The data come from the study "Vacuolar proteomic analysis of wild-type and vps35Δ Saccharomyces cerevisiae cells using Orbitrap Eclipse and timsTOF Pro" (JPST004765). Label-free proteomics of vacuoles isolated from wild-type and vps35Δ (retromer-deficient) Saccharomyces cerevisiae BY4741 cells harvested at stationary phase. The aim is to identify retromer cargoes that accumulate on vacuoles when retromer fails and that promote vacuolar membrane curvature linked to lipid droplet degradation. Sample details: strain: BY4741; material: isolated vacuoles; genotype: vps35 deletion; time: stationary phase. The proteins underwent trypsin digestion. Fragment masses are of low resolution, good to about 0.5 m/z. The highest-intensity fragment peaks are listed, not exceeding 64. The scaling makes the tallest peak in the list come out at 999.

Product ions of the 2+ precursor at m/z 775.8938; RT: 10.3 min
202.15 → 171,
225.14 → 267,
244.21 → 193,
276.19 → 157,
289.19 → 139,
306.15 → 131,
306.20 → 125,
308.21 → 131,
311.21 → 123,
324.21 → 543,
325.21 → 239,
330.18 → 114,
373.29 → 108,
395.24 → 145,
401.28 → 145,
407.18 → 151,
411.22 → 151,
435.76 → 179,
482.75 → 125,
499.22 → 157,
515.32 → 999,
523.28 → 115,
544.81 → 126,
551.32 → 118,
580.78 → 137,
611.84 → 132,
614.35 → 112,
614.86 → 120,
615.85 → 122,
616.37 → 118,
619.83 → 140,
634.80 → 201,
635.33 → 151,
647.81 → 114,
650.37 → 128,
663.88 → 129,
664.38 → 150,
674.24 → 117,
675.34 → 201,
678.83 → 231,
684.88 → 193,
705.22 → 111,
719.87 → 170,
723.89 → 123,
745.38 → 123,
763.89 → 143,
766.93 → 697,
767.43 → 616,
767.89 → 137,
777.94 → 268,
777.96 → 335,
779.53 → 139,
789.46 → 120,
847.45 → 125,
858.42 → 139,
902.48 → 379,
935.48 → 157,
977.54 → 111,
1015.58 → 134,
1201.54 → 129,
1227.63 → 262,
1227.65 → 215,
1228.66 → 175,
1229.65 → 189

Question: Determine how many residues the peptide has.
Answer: The peptide is 15 residues long.

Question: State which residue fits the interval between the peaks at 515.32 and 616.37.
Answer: The observed gap, 101.05, agrees with the residue mass of threonine (T), 101.05.

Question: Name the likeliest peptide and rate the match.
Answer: HSVPDLNTATPSSPK
ID confidence: near certain

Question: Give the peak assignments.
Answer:
b2 225.14
y2 244.21
b3-H2O 306.15
b3 324.21
y4-NH3 401.28
y5 515.32
y12^2 614.35
y6 616.37
y13^2 663.88
b7-H2O 745.38
prec-H2O^2 766.93
b8-NH3 847.45
y9 902.48
b9 935.48
y10 1015.58
y12 1227.63